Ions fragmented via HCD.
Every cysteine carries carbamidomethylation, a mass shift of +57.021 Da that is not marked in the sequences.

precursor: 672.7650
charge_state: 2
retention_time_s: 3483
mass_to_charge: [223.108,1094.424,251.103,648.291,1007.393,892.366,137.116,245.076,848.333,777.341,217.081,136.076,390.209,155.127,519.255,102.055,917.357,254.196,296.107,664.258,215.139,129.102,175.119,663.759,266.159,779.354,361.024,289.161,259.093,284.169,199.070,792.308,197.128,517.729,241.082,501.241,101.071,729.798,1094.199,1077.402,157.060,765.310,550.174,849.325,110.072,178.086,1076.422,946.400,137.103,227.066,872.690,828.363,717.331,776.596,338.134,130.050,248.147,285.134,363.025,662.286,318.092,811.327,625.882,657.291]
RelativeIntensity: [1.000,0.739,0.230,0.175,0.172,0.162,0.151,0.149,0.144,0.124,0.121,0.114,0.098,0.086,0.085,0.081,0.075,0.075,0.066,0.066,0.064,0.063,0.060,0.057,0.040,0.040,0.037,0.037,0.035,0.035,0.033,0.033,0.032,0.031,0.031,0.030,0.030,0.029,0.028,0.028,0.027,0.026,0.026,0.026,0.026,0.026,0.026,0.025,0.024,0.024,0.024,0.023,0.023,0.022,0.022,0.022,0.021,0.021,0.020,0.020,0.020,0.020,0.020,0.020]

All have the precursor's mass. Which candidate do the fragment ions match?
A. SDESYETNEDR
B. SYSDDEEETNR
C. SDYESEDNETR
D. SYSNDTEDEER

Best fit: B
Totals of matched b and y ions: 1 for A, 11 for B, 2 for C and 5 for D.

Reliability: confident, 99%
Peaks accounted for:
- 223.11: a2
- 1094.42: y9
- 251.10: b2
- 648.29: y5
- 1007.39: y8
- 892.37: y7
- 245.08: int DE
- 777.34: y6
- 217.08: int DE-CO
- 136.08: imm. Y
- 390.21: y3
- 519.26: y4
- 102.06: imm. E
- 664.26: precursor-H2O(2+) 13C
- 175.12: y1
- 663.76: precursor-H2O(2+)
- 289.16: y2
- 259.09: int EE
- 241.08: int EE-H2O
- 501.24: y4-H2O
- 1077.40: y9-NH3
- 550.17: b5-H2O
- 1076.42: y9-H2O
- 227.07: int DE-H2O
- 338.13: b3
- 318.09: int SDD